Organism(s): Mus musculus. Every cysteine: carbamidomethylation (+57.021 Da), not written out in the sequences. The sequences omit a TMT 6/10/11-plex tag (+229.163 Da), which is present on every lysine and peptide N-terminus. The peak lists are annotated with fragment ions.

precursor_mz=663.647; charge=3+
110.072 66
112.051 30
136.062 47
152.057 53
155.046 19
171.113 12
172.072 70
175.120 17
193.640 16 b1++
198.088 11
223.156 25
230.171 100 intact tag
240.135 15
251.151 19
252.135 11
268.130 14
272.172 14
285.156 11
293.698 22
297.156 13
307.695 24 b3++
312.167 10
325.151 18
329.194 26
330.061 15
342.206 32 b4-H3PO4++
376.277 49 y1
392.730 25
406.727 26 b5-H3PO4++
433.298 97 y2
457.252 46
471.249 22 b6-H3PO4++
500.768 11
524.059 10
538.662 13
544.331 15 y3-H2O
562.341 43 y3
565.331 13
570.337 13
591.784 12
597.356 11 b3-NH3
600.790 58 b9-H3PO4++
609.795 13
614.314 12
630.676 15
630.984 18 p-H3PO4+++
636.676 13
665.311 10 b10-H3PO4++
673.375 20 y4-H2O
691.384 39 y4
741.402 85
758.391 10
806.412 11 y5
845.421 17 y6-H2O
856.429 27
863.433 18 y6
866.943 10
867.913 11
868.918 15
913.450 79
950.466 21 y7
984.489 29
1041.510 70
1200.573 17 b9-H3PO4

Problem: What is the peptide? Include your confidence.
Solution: RVES[+79.9663]EESGDEEGK, 99%